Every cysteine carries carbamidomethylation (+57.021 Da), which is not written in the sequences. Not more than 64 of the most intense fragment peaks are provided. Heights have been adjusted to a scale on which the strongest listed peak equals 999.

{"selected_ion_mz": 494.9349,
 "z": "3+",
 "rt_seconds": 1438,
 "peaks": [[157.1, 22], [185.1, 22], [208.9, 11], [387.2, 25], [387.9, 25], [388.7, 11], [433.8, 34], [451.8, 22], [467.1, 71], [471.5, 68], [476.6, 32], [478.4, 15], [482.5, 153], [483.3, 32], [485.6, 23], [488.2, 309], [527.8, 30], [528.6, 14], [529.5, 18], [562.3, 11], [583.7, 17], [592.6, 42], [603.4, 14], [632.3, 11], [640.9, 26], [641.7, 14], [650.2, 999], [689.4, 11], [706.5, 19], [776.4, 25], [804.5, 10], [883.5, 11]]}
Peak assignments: 804.5 y7; 527.8 y9^2+; 592.6 y10^2+; 650.2 y11^2+; 433.8 y11^3+; 185.1 b2; 476.6 b9^2+; 640.9 y11-H2O^2+
Leading candidate: AIDEIHATTDIKR
Certainty: 0.99
Competing matches: -
Mods: none | Precursor error: -0.6 ppm | Cleavages seen: 5 of 12 | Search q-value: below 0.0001 | Measured neutral mass: 1481.783 Da | Order not fixed by the main ion series: A1-I2, I5-H6, A7-T9, D10-R13

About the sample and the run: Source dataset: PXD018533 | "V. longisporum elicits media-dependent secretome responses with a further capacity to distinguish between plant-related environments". The sample originates from Verticillium longisporum. Sample conditions: strain: Vl43; material: culture supernatant (exoproteome); medium: simulated xylem medium; time: 4 days in test medium after 4 days pre-culture. The digestion used trypsin. Instrument: LTQ Orbitrap Velos, CID. Fragment m/z values are accurate only to about 0.5.